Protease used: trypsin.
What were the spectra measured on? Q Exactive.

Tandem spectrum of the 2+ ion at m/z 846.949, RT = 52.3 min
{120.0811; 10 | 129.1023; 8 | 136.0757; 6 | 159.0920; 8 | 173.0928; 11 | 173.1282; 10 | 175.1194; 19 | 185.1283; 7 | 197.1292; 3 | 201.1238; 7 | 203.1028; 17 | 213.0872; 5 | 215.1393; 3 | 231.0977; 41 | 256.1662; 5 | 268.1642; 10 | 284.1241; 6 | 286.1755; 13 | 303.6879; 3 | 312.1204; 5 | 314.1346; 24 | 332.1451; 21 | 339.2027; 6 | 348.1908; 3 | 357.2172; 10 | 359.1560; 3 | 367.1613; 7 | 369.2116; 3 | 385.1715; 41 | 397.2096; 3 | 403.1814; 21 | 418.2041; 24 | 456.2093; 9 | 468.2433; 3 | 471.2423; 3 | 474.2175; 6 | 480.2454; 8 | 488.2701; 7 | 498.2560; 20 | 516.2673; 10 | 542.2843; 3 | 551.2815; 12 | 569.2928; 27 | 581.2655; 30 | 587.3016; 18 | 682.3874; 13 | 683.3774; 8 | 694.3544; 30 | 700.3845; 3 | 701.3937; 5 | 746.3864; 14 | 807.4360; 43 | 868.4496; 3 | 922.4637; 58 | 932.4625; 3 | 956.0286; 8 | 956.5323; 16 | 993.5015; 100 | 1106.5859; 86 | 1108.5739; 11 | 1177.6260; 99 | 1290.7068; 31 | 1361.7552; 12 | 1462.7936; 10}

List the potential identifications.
{"TETALALADILYGGER": "firm"}

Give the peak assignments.
136.08 Imm-Y | 173.09 int(TA) | 175.12 y1 | 185.13 int(AL) | 203.10 a2 | 213.09 b2-H2O | 231.10 b2 | 256.17 int(ALA) | 268.16 int(TAL-H2O) | 286.18 int(TAL) | 314.13 b3-H2O | 332.15 b3 | 385.17 b4-H2O | 403.18 b4 | 418.20 y4 | 488.27 a5 | 498.26 b5-H2O | 516.27 b5 | 569.29 b6-H2O | 581.27 y5 | 587.30 b6 | 694.35 y6 | 700.38 b7 | 807.44 y7 | 868.45 b9-H2O | 922.46 y8 | 993.50 y9 | 1106.59 y10 | 1177.63 y11 | 1290.71 y12 | 1361.76 y13 | 1462.79 y14